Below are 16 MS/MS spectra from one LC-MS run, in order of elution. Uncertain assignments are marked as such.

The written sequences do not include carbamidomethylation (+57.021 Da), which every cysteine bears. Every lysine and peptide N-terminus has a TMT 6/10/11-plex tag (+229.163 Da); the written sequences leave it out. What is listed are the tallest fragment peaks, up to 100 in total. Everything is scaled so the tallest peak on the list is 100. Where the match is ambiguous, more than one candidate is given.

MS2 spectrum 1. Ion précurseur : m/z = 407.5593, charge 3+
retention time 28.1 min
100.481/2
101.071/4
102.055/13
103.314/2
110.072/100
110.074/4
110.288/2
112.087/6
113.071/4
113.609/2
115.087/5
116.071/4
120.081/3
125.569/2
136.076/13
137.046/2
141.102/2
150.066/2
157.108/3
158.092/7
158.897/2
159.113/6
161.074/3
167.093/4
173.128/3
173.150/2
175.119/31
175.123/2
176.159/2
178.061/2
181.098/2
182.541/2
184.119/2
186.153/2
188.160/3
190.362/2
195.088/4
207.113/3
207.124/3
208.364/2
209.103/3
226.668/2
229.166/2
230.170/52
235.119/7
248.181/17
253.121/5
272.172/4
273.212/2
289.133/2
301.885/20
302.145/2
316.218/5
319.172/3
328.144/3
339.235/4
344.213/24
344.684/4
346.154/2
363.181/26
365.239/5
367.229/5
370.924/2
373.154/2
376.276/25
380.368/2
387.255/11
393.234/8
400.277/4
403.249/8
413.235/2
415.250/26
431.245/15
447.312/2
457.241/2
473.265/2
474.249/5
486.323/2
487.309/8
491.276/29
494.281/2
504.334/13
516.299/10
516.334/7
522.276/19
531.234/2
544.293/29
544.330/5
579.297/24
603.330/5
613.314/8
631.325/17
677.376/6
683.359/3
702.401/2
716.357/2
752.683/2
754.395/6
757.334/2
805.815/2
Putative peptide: no reliable match
Measured neutral mass: 1219.656 Da

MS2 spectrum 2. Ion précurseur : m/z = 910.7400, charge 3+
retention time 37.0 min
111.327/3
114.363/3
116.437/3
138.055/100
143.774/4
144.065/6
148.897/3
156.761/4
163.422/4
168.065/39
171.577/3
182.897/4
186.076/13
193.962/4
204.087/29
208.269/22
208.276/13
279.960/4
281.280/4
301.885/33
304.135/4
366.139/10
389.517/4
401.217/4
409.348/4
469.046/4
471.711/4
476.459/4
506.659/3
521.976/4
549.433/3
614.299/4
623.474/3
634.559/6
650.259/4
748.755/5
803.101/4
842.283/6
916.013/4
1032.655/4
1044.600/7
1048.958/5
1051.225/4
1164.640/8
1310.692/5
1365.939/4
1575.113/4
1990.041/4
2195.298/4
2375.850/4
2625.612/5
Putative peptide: unassigned
Measured neutral mass: 2729.198 Da

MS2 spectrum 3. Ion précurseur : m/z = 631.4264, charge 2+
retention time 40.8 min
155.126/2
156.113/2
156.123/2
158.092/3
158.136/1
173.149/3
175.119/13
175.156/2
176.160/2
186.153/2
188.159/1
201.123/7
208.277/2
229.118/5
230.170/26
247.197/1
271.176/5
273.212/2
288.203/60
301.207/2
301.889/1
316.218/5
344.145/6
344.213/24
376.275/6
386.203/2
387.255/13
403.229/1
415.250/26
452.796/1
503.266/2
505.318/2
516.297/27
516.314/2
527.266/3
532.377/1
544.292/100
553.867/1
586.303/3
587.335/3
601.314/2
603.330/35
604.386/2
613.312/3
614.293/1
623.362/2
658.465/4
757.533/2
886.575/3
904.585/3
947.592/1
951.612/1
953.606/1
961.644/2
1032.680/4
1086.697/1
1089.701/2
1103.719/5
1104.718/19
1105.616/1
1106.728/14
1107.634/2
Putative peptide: unassigned
Measured neutral mass: 1260.838 Da

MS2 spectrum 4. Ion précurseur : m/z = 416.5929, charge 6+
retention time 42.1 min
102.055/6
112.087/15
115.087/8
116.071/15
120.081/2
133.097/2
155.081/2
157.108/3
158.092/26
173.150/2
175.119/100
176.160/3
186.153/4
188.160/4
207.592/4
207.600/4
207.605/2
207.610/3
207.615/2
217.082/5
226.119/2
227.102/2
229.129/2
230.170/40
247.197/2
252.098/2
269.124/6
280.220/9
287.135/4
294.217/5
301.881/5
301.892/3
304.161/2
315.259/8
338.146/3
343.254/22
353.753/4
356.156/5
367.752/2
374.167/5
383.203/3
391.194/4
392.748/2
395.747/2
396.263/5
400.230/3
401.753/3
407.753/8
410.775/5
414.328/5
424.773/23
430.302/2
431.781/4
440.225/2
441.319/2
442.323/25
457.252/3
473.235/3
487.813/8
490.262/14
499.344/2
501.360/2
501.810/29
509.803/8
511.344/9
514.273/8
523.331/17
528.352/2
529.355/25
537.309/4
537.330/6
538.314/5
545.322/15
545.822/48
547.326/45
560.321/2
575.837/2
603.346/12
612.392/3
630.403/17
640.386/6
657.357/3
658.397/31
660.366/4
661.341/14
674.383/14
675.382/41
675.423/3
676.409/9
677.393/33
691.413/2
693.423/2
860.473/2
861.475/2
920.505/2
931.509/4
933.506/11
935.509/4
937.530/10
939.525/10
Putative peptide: no peptide assigned
Measured neutral mass: 2493.514 Da

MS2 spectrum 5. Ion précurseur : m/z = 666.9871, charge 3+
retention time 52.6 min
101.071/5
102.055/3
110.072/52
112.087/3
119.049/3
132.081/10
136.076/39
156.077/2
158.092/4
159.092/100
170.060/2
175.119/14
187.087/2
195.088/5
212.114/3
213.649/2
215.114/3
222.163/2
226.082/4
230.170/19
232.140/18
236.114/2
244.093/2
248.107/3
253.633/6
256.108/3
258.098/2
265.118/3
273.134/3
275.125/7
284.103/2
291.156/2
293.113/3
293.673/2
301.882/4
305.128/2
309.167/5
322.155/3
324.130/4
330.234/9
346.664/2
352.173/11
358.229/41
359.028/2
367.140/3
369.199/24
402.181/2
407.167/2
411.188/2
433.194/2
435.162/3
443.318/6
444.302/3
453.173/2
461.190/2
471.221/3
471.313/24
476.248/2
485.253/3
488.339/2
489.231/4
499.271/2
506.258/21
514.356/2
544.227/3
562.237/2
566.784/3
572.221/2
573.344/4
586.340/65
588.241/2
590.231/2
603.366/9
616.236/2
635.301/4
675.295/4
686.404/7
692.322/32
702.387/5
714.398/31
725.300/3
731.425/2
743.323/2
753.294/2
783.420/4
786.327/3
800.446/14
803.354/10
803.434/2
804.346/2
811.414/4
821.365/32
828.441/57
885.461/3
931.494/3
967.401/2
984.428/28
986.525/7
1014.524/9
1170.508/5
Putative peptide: no confident match
Measured neutral mass: 1997.939 Da

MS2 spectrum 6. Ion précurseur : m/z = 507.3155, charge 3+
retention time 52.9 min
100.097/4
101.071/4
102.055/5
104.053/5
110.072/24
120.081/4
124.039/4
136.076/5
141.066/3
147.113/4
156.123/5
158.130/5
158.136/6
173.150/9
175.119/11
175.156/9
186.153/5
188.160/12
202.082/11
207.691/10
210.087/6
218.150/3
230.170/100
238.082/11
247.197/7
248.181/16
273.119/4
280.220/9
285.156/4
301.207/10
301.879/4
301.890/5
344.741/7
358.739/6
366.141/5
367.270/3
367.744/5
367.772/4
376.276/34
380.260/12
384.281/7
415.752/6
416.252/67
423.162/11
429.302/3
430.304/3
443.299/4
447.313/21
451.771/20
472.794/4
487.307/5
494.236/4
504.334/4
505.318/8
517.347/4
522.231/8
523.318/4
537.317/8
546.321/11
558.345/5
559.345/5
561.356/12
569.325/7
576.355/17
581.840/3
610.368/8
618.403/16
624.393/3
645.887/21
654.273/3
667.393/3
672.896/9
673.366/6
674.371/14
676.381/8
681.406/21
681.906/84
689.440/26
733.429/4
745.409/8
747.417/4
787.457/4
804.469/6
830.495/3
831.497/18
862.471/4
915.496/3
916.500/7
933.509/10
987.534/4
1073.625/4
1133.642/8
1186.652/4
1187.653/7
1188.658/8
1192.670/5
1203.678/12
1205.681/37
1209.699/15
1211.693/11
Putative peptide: EKDIEAK
P(correct): 50%
Next best: KEDLAEK (confidence 25%)
More than one sequence is compatible with the scan.
Measured neutral mass: 1518.925 Da
Identified fragments (top candidate):
y(1)	376.28
y(2)	447.31
y(3)	576.36
y(4)	689.44
y(5)	804.47
b(2)²⁺	358.74
b(3)	831.50
b(3)²⁺	416.25
b(4)²⁺	472.79
b(5)	1073.63
b(5)²⁺	537.32
y(2)-H2O	429.30
y(3)-H2O	558.35
imm E	102.06
whole tag	230.17

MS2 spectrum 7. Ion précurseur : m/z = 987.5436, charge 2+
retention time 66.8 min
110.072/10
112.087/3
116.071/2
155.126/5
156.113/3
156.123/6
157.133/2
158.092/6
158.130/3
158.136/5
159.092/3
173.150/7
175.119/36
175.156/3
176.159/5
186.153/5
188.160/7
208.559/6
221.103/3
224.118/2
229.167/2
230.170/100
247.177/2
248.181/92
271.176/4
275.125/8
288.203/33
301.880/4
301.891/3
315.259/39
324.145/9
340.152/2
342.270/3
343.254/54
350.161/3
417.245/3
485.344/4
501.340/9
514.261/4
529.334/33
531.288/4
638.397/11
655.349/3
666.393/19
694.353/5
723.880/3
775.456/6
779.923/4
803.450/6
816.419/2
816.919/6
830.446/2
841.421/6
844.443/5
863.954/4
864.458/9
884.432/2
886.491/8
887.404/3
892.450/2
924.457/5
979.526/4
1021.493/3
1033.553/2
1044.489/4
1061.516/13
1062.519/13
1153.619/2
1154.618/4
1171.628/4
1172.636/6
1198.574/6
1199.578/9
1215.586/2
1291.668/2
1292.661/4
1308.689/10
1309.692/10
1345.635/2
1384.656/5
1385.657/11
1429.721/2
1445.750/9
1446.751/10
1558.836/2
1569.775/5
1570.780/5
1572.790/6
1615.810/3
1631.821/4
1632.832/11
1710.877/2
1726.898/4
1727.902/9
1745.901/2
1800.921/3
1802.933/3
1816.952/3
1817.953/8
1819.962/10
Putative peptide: unassigned
Measured neutral mass: 1973.073 Da

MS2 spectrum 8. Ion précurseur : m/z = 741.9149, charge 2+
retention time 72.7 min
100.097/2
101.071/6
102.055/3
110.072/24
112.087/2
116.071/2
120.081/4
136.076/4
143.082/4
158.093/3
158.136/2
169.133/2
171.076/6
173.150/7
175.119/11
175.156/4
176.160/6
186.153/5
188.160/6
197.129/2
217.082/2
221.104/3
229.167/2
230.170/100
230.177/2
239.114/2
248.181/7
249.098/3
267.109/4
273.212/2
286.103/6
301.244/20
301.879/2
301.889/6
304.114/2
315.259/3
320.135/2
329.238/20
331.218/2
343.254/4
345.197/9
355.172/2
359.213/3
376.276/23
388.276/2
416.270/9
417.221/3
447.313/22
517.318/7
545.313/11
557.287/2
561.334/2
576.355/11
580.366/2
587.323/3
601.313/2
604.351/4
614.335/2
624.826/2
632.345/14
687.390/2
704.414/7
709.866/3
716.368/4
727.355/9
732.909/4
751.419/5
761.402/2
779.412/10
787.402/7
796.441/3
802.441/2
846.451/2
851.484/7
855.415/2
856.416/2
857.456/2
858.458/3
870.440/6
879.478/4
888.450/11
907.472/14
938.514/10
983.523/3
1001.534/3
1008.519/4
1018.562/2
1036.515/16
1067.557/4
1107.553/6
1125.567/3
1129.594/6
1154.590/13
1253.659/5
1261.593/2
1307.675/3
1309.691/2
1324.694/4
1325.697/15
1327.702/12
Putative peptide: not identified
Measured neutral mass: 1481.815 Da

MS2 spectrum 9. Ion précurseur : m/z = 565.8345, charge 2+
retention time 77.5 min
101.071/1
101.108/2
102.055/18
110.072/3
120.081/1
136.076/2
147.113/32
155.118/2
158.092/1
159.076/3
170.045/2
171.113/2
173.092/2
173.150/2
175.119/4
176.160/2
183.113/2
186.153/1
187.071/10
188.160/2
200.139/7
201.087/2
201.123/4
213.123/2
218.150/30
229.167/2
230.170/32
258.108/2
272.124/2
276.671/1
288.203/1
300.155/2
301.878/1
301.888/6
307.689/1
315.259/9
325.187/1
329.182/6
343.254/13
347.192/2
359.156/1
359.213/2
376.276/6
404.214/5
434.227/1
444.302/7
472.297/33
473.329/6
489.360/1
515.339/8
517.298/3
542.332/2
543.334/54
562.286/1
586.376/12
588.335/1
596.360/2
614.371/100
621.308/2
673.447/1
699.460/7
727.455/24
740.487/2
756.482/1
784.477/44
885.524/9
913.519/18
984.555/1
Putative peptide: ELAAWRR
P(correct): 40%
Measured neutral mass: 1129.654 Da
Identified fragments:
y(1)	175.12
y(3)	517.30
y(4)	588.34
b(1)	359.21
b(2)	472.30
b(3)	543.33
b(4)	614.37
y(1)-NH3	158.09
b(4)-H2O	596.36
a(2)	444.30
a(3)	515.34
a(4)	586.38
imm E	102.06
whole tag	230.17

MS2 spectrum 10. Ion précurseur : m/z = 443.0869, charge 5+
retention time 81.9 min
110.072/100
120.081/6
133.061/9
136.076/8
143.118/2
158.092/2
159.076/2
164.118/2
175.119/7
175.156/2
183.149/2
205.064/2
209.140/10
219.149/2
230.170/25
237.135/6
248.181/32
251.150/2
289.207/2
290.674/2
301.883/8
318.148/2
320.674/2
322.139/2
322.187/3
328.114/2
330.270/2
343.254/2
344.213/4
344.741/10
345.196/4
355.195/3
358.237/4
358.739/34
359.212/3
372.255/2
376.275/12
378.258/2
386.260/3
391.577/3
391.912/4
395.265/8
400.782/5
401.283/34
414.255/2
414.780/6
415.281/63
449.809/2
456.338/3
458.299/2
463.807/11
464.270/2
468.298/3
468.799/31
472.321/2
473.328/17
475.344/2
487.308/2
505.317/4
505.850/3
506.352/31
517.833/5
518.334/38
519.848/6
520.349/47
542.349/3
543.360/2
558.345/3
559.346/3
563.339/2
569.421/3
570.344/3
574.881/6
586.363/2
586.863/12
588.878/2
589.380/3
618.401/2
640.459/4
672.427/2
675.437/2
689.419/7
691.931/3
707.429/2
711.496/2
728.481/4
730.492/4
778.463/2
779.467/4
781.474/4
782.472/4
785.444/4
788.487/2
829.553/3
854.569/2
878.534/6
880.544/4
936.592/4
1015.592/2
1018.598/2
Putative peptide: not identified
Measured neutral mass: 2210.398 Da

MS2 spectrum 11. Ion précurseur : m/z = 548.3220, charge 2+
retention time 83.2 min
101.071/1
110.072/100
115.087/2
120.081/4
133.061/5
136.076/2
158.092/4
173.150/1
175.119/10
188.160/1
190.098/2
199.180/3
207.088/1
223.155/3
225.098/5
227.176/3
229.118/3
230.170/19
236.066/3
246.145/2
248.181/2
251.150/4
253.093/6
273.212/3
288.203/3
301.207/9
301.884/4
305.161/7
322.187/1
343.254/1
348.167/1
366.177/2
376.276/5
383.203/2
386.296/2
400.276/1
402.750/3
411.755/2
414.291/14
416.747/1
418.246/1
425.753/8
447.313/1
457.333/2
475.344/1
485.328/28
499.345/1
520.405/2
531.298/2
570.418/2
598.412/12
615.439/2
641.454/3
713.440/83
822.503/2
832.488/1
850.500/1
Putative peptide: no reliable match
Measured neutral mass: 1094.629 Da

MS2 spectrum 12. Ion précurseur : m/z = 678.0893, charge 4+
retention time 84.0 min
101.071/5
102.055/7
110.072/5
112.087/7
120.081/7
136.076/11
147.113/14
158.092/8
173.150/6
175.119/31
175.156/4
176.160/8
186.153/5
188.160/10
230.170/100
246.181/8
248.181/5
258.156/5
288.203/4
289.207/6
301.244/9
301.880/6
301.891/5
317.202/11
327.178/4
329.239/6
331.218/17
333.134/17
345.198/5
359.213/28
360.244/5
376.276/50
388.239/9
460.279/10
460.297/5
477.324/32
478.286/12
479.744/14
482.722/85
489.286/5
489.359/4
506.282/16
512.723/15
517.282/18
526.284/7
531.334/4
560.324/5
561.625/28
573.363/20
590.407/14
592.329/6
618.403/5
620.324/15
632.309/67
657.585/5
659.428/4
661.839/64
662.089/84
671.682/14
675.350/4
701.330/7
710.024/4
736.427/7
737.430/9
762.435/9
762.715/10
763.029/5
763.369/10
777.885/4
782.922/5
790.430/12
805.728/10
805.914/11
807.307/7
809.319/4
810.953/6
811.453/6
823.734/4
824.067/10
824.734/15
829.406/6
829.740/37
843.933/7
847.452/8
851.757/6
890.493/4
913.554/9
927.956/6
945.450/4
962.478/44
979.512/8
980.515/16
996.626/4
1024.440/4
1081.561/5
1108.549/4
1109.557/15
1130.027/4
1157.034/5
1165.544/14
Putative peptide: none found
Measured neutral mass: 2708.328 Da

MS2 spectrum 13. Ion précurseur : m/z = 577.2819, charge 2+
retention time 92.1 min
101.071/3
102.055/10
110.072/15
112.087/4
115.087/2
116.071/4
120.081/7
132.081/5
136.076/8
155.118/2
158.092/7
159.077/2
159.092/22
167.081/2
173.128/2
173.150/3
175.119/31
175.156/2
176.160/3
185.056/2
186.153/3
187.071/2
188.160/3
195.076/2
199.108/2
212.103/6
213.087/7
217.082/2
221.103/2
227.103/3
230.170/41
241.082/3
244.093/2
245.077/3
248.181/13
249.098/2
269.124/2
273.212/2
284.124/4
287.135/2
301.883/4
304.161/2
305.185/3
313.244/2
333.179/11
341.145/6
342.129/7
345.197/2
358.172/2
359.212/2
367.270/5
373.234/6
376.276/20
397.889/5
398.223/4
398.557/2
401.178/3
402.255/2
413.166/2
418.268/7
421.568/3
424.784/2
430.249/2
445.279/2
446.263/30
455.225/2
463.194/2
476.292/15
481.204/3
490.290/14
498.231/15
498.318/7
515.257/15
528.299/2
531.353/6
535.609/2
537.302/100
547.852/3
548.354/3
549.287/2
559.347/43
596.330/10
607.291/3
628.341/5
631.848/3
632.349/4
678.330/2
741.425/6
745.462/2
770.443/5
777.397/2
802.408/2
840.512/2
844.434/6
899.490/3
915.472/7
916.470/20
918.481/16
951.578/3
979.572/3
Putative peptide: unidentified
Measured neutral mass: 1152.549 Da

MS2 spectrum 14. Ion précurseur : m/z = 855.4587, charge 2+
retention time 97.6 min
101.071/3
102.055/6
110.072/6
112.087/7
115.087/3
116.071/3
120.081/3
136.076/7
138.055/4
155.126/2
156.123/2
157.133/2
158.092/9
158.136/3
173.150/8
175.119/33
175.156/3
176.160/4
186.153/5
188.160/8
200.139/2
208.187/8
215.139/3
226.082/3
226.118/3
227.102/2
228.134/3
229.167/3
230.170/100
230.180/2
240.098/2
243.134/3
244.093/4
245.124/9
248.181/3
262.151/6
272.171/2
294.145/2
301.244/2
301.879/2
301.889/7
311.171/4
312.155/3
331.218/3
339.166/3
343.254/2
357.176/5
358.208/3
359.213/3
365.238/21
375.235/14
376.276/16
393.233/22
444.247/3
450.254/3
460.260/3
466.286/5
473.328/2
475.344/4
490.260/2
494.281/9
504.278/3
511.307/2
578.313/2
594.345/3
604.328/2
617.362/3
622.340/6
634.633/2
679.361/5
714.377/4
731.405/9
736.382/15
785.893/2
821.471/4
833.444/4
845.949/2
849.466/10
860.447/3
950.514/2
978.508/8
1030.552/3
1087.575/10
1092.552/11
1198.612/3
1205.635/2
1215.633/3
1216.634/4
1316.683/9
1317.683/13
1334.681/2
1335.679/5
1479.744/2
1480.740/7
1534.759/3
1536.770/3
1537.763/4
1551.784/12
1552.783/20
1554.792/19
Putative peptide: unassigned
Measured neutral mass: 1708.903 Da

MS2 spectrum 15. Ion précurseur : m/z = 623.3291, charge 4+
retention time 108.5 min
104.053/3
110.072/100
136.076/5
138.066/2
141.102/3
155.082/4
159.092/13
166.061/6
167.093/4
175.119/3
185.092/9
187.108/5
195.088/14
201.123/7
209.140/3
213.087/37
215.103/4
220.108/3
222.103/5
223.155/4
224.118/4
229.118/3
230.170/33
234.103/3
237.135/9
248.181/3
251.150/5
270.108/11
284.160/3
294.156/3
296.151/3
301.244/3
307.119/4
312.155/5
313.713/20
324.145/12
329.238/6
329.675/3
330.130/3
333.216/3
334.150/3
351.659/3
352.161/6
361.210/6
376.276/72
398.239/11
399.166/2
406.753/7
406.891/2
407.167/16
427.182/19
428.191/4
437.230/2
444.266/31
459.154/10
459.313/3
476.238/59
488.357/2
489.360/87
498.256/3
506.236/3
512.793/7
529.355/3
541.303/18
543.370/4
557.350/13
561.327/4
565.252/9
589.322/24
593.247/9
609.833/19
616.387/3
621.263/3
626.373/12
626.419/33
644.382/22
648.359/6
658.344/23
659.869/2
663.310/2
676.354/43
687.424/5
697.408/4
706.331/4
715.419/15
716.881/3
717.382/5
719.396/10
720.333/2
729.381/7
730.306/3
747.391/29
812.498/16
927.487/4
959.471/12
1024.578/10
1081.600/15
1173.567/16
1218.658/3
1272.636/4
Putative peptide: MDISAPDVDVHGPDWHLK
P(correct): 85%
Elemental formula: C106[13C]8H174N26[15N]2O32S; Measured neutral mass: 2489.287 Da; Order taken from the database: P6-D7, P13-D14
Identified fragments:
y(1)	376.28
y(2)	489.36
y(3)	626.42
y(3)²⁺	313.71
y(4)	812.50
y(4)²⁺	406.75
y(6)	1024.58
y(6)²⁺	512.79
y(7)	1081.60
y(7)²⁺	541.30
y(8)	1218.66
y(8)²⁺	609.83
y(8)³⁺	406.89
y(10)²⁺	716.88
b(1)	361.21
b(2)	476.24
b(3)	589.32
b(4)	676.35
b(5)	747.39
b(7)	959.47
b(9)	1173.57
b(10)	1272.64
y(4)-NH3²⁺	398.24
b(4)-H2O	658.34
b(5)-H2O	729.38
a(1)	333.22
a(3)	561.33
a(4)	648.36
a(5)	719.40
internal GP	155.08
internal HG-CO	167.09
internal PD-CO	185.09
internal DV-CO	187.11
internal HG	195.09
internal IS	201.12
internal VH-CO	209.14
internal PD	213.09
internal DV	215.10
internal HL-CO	223.16
internal DI	229.12
internal VH	237.14
internal HL	251.15
internal GPD	270.11
internal VHG	294.16
internal WH-CO	296.15
internal PDV	312.16
internal WH	324.15
internal DVD	330.13
internal DVH	352.16
internal PDW	399.17
internal HGPD	407.17
internal PDVD	427.18
internal WHL	437.23
internal PDVDVH	663.31
imm M	104.05
imm H	110.07
imm W	159.09
whole tag	230.17
y(10)²⁺ M+1	717.38

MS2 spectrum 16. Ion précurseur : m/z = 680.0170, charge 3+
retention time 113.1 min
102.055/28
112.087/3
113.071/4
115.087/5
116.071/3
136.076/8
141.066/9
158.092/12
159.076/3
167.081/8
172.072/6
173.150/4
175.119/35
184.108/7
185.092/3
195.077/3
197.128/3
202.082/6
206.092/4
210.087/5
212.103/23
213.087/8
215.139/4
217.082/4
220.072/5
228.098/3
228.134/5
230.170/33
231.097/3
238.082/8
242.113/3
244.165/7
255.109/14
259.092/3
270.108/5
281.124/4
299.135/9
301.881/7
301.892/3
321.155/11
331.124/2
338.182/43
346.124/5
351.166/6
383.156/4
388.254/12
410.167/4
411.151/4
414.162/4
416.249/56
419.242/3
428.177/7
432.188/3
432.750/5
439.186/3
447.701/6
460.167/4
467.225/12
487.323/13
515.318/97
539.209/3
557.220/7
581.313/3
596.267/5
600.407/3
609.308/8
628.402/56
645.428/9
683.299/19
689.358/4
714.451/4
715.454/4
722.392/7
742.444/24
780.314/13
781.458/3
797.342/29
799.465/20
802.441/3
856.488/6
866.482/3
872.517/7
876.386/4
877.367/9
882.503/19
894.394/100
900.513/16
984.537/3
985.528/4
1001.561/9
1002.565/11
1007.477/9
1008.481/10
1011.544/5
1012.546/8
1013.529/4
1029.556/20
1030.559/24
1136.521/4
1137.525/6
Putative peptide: unassigned
Measured neutral mass: 2037.029 Da
Some peaks fit a peptide that may have been co-isolated: WVLNGTELPNSEEYR, charge 3, m/z 679.35; its peaks: y(1) 175.12, y(2) 338.18, y(3) 467.23, b(2) 515.32, y(4) 596.27, b(3) 628.40, y(5) 683.30, b(4) 742.44, y(6) 797.34, b(5) 799.47, y(7) 894.39, b(6) 900.51, y(8) 1007.48, b(7) 1029.56, y(9) 1136.52

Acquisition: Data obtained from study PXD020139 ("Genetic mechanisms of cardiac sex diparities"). Origin (species): Mus musculus. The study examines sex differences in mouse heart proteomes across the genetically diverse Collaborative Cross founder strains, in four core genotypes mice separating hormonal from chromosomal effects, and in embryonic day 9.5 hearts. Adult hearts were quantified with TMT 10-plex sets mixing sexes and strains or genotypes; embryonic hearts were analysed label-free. Cleaved with trypsin. MS instrument: Q Exactive HF | fragmentation: HCD.